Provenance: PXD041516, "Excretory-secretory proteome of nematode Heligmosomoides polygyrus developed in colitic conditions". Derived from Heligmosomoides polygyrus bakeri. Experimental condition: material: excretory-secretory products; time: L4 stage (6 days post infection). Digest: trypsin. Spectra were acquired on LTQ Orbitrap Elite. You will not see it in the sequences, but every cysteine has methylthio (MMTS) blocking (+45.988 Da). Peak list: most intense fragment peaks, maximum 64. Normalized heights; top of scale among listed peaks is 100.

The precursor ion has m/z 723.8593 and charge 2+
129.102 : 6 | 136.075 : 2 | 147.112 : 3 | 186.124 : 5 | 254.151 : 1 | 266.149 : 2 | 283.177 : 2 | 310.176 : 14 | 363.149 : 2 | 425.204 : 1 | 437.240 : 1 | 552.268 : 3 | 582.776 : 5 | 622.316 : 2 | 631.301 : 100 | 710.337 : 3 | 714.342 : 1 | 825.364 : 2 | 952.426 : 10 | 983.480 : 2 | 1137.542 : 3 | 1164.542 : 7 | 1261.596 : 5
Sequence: GKPPIEN(deam)GEVDYK - secure
Modifications: deamidation on N7
Formula: C64H99N15O23
Calculated monoisotopic mass: 1445.7038 Da
Precursor error: +0.2 ppm
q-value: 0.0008
Measured neutral mass: 1445.704 Da
Order taken from the database: G1-K2, P4-E6, G8-V10
Identified fragments: 129.102 y1-H2O, 136.075 immonium Y, 147.112 y1, 186.124 b2, 266.149 b3-NH3, 283.177 b3, 310.176 y2, 425.204 y3, 437.240 internal PPIE, 552.268 internal PPIEN(deam), 582.776 y10(2+), 631.301 y11(2+), 710.337 y6, 825.364 y7, 1137.542 b11, 1164.542 y10, 1261.596 y11